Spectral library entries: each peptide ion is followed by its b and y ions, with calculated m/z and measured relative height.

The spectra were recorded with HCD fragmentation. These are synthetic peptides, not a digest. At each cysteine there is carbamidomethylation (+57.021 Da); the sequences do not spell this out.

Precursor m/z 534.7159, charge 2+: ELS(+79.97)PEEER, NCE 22
175.119 13 y1+
243.134 31 b2+
304.162 41 y2+
330.153 33 y5++
410.132 18 b3+
413.653 17 y6++
433.204 31 y3+
470.195 8 y7++
562.247 15 y4+
659.299 100 y5+
765.270 1 b6+
826.298 54 y6+

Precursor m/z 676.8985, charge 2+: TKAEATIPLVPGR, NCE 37
175.119 13 y1+
230.150 23 b2+
301.187 11 b3+
329.193 38 y3+
428.262 5 y4+
430.230 4 b4+
501.267 5 b5+
541.346 3 y5+
602.314 4 b6+
626.375 2 y12++
638.398 100 y6+
715.398 3 b7+
751.482 16 y7+
852.530 28 y8+
923.567 32 y9+
1052.610 23 y10+
1123.647 51 y11+

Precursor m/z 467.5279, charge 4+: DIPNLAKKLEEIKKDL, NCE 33
132.102 68 y1+
188.116 2 y3++
229.118 46 b2+
247.129 19 y2+
294.180 1 b8+++
308.705 7 y5++
373.226 2 y6++
375.224 46 y3+
437.748 6 y7++
476.633 2 y12+++
494.290 12 y8++
497.308 6 b9++
498.296 4 b13+++
503.319 40 y4+
514.647 9 y13+++
540.994 12 b14+++
546.998 100 y14+++
558.337 12 y9++
616.403 13 y5+
622.385 14 y10++
657.903 37 y11++
714.445 26 y12++
745.445 12 y6+
771.467 34 y13++
874.488 12 y7+

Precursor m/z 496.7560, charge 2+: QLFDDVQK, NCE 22
147.113 28 y1+
242.150 21 b2+
275.171 13 y2+
374.240 15 y3+
376.185 71 y6++
389.218 3 b3+
489.267 35 y4+
604.294 73 y5+
718.341 2 b6+
751.362 100 y6+
846.399 1 b7+
864.446 7 y7+

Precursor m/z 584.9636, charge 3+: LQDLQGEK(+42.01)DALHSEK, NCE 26
147.113 2 y1+
242.150 19 b2+
342.687 1 y6++
357.177 12 b3+
363.187 6 y3+
470.261 1 b4+
485.254 5 y8++
500.246 6 y4+
578.286 17 y10++
598.320 2 b5+
613.330 3 y5+
642.315 13 y11++
684.367 4 y6+
698.857 16 y12++
756.370 100 y13++
784.384 1 b7+
799.394 8 y7+
820.400 20 y14++
969.500 6 y8+
1098.543 2 y9+
1155.564 10 y10+

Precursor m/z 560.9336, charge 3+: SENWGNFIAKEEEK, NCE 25
147.113 2 y1+
217.082 31 b2+
276.155 5 y2+
331.125 8 b3+
367.190 1 y6++
497.266 2 y8++
517.204 2 b4+
534.241 2 y4+
554.288 4 y9++
582.798 45 y10++
662.336 2 y5+
675.838 38 y11++
732.859 100 y12++
733.373 77 y6+
797.381 3 y13++
846.457 2 y7+
993.525 1 y8+
1164.589 3 y10+

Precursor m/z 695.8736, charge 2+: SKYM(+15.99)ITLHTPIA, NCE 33
203.139 15 y2+
216.134 51 b2+
300.192 100 y3+
379.198 24 b3+
401.239 21 y4+
495.758 19 b8++
526.233 10 b4+
538.298 10 y5+
546.281 22 b9++
588.310 2 y10++
594.808 11 b10++
639.317 9 b5+
651.350 15 b11++
652.358 2 y11++
740.365 7 b6+
752.430 6 y7+
853.449 17 b7+
865.514 5 y8+
990.508 15 b8+
1012.550 4 y9+
1091.555 25 b9+
1175.613 10 y10+

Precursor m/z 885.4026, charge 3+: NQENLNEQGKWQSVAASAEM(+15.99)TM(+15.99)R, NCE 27
243.109 44 b2+
372.151 18 b3+
486.194 18 b4+
570.237 16 y4+
599.278 33 b5+
671.313 11 b11++
699.280 27 y5+
713.321 9 b6+
735.342 20 b12++
750.334 7 y13++
770.317 47 y6+
778.858 16 b13++
814.382 16 y14++
842.364 20 b7+
842.893 16 y15++
857.349 76 y7+
863.911 20 b15++
899.429 7 b16++
928.386 73 y8+
971.443 7 y17++
999.423 100 y9+
1028.465 36 y18++
1085.007 11 y19++
1098.492 27 y10+
1142.028 22 y20++
1185.524 33 y11+
1206.550 36 y21++
1313.582 16 y12+
1341.618 16 b11+

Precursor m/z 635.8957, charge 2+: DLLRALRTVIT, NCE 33
120.066 5 y1+
229.118 9 b2+
233.150 8 y2+
342.202 3 b3+
419.767 9 b7++
465.298 2 y8++
470.290 6 b8++
498.303 6 b4+
519.825 13 b9++
521.840 4 y9++
576.367 36 b10++
578.382 100 y10++
589.367 2 y5+
682.425 3 b6+
702.451 2 y6+
773.488 10 y7+